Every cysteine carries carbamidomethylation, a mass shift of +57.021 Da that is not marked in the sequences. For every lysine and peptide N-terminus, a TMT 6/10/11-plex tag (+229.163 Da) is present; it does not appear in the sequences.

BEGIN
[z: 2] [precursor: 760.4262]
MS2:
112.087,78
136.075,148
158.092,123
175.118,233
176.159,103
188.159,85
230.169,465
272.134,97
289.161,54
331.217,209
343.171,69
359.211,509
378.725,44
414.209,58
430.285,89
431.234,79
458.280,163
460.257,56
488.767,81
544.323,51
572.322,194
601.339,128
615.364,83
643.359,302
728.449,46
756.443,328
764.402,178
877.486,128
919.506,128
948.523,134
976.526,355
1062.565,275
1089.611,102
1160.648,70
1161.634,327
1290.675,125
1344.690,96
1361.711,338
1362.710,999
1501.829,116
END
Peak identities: 112.09 -> Imm-R-NH3; 136.08 -> Imm-Y; 158.09 -> y1-NH3; 175.12 -> y1; 230.17 -> intact tag; 272.13 -> y3-NH3; 289.16 -> y3; 331.22 -> a1; 343.17 -> y4-NH3; 359.21 -> b1; 414.21 -> y5-NH3; 430.29 -> a2; 431.23 -> y5; 458.28 -> b2; 544.32 -> y6; 572.32 -> b3; 601.34 -> y7; 615.36 -> a4; 643.36 -> b4; 728.45 -> a5; 756.44 -> b5; 764.40 -> y8; 877.49 -> y9; 919.51 -> b6; 948.52 -> y10; 976.53 -> b7; 1062.57 -> y11; 1089.61 -> b8; 1160.65 -> b9; 1161.63 -> y12
Sequences that fit:
#1 EVNALYGIAAGGR, 99%
Molecular formula: C64[13C]4H111N18[15N]O20
Matched intensity: 72%
Protein: VWFA domain-containing protein (NEMVEDRAFT_v1g207953, A7S7E3)
Protein positions: 8239-8251
Organism: Nematostella vectensis
Order taken from the database: none

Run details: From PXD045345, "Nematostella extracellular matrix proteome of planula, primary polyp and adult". The sample was obtained from Nematostella vectensis. Recorded for this sample: material: decellularized mesoglea (extracellular matrix). Digestion: trypsin. MS used: Q Exactive.